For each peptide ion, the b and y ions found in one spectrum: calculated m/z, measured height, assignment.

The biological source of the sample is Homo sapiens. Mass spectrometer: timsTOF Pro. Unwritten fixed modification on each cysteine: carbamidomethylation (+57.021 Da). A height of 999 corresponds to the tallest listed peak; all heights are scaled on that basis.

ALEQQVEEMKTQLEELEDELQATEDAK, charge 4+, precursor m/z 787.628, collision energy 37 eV
218.150 234 y2
314.171 210 b3
333.177 571 y3
381.685 290 y7 2+
438.227 135 y8 2+
442.230 182 b4
462.219 230 y4
560.262 285 y10 2+
563.267 404 y5
570.288 531 b5
624.783 242 y11 2+
634.304 999 y6
644.316 190 b11 2+
669.357 278 b6
681.325 325 y12 2+
708.345 234 b12 2+
762.363 860 y7
764.887 234 b13 2+
798.399 317 b7
829.409 353 b14 2+
875.447 147 y8
893.930 226 b15 2+
927.442 230 b8
950.472 262 b16 2+
1004.490 83 y9
1014.993 95 b17 2+
1045.510 278 y18 2+
1058.482 143 b9
1072.507 166 b18 2+
1111.031 107 y19 2+
1119.516 83 y10
1137.028 166 b19 2+
1193.570 111 b20 2+
1248.559 44 y11
1287.625 99 b11
1415.683 107 b12
1528.768 48 b13

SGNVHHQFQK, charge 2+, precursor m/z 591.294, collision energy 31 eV
259.104 371 b3
275.171 653 y2
358.172 320 b4
422.240 935 y3
495.231 653 b5
550.298 704 y4
632.290 141 b6
687.357 999 y5
760.349 154 b7
824.416 640 y6
907.417 371 b8
1035.475 346 b9

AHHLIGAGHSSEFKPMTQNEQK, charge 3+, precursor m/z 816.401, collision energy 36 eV
209.103 233 b2
275.171 481 y2
346.162 323 b3
459.246 390 b4
518.257 346 y4
572.330 278 b5
599.292 233 b12 2+
672.826 330 b13 2+
700.389 83 b7
736.873 458 b14 2+
747.363 819 y6
777.367 203 y13 2+
894.469 270 b9
938.436 999 y17 2+
975.456 158 y8
994.978 368 y18 2+
1051.520 233 y19 2+
1103.551 83 y9
1120.050 511 y20 2+

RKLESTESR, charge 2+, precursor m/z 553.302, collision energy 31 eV
262.151 792 y2
579.273 425 y5
614.362 115 b5
708.316 115 y6
715.410 310 b6
821.400 276 y7
844.452 999 b7
931.484 115 b8
949.495 333 y8

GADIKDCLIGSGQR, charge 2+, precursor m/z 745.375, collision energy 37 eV
244.093 999 b3
357.177 621 b4
360.199 533 y3
447.231 300 y4
485.272 433 b5
504.252 721 y5
600.299 411 b6
617.337 810 y6
730.421 533 y7
760.329 621 b7
873.413 355 b8
890.451 555 y8
986.498 611 b9
1005.478 744 y9
1133.573 289 y10
1315.631 122 b13

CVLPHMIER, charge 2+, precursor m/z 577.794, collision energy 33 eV
260.106 266 b2
304.162 153 y2
373.190 159 b3
417.246 179 y3
548.286 256 y4
607.302 116 b5
685.345 372 y5
738.343 133 b6
782.398 999 y6
895.482 329 y7

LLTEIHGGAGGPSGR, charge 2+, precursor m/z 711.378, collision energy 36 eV
227.175 239 b2
232.140 283 y2
328.223 328 b3
416.225 144 y4
457.266 322 b4
473.247 377 y5
530.268 461 y6
570.350 278 b5
601.305 194 y7
658.327 494 y8
707.409 261 b6
715.348 982 y9
764.430 228 b7
821.452 55 b8
852.407 999 y10
892.489 239 b9
965.491 261 y11
1006.532 55 b11
1094.534 133 y12
1195.581 228 y13

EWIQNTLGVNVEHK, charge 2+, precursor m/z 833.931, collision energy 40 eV
316.129 999 b2
413.214 310 y3
429.213 416 b3
512.283 106 y4
557.272 97 b4
626.326 221 y5
671.315 619 b5
782.416 221 y7
895.500 115 y8
1110.590 115 y10
1238.649 469 y11

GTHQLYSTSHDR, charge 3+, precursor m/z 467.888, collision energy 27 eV
290.146 272 y2
296.135 373 b3
351.662 818 y6 2+
424.194 636 b4
427.205 858 y3
433.194 686 y7 2+
514.237 383 y4
537.278 555 b5
615.284 515 y5
622.294 232 y10 2+
700.341 212 b6
702.317 999 y6
865.380 504 y7
978.464 353 y8

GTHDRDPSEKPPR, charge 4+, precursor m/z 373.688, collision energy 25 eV
272.172 697 y2
369.224 999 y3
390.175 309 b7 2+
405.727 316 y7 2+
411.162 546 b4
497.319 208 y4
567.263 93 b5
598.805 597 y10 2+
682.290 374 b6
713.394 216 y6
866.375 201 b8
995.418 302 b9

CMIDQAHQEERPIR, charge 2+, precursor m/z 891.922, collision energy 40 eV
385.256 928 y3
405.162 999 b3
541.357 842 y4
670.399 842 y5
856.344 457 b7
927.501 985 y7
1064.560 143 y8
1242.488 685 b10

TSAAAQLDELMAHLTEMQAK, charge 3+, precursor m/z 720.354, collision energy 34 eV
260.124 574 b3
331.161 291 b4
346.208 181 y3
402.198 181 b5
477.249 181 y4
479.245 496 y8 2+
514.763 362 y9 2+
530.257 87 b6
580.284 299 y10 2+
606.292 425 y5
636.826 385 y11 2+
643.341 472 b7
701.347 228 y12 2+
707.339 79 y6
758.860 779 y13 2+
815.402 425 y14 2+
820.423 291 y7
879.432 999 y15 2+
887.411 79 b9
914.950 496 y16 2+
950.469 354 y17 2+
957.482 252 y8
985.987 315 y18 2+
1028.519 181 y9
1029.503 566 y19 2+
1159.560 189 y10

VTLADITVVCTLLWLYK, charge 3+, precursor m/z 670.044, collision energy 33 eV
310.176 556 y2
314.207 216 b3
385.245 505 b4
423.260 793 y3
468.781 999 y7 2+
500.271 700 b5
548.797 247 y8 2+
598.331 402 y9 2+
609.340 731 y4
613.356 505 b6
698.389 463 y11 2+
714.403 762 b7
722.424 762 y5
813.472 319 b8
835.508 124 y6
912.540 484 b9
936.555 598 y7
1096.586 731 y8
1195.654 330 y9

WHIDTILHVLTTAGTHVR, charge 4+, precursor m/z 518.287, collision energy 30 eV
206.127 481 y3 2+
256.651 473 y4 2+
274.187 398 y2
320.680 616 y6 2+
324.146 285 b2
371.204 338 y7 2+
411.246 616 y3
421.728 315 y8 2+
437.230 563 b3
478.270 654 y9 2+
508.769 999 b8 2+
512.294 526 y4
552.257 466 b4
569.315 683 y5
596.333 308 y11 2+
614.846 338 b10 2+
640.353 834 y6
653.304 608 b5
665.369 451 b11 2+
741.400 616 y7
766.388 248 b6
817.455 300 y15 2+
842.448 353 y8
879.472 293 b7
955.532 158 y9
1054.600 83 y10
1191.659 75 y11